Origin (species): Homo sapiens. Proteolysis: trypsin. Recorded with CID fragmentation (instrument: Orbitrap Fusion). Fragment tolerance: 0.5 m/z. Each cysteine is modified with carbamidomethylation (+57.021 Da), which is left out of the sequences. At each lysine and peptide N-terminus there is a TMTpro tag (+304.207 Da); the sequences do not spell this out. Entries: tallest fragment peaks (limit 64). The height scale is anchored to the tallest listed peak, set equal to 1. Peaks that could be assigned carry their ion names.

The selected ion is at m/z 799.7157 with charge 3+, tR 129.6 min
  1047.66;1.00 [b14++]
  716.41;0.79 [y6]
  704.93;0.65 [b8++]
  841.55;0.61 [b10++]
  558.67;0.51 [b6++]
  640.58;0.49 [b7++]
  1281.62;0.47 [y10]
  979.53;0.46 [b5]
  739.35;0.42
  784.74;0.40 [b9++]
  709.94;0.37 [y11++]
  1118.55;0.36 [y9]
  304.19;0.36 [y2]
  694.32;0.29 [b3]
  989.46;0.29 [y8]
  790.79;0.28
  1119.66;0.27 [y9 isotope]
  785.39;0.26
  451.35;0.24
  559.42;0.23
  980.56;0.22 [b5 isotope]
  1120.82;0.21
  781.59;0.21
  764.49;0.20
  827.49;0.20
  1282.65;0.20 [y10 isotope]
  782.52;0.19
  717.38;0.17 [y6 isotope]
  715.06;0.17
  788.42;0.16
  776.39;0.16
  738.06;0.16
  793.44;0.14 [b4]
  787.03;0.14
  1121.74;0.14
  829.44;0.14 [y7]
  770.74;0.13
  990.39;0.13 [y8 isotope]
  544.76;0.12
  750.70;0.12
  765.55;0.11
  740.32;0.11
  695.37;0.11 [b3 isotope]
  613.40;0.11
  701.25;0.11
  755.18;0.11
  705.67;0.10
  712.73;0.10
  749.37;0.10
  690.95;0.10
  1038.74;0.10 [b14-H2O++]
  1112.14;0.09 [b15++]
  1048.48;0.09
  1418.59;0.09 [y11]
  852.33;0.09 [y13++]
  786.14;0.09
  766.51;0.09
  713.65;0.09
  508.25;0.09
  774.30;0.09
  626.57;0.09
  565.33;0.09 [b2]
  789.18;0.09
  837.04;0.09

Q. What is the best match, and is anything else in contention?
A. MEEVWHYECIPSIDER, 0.99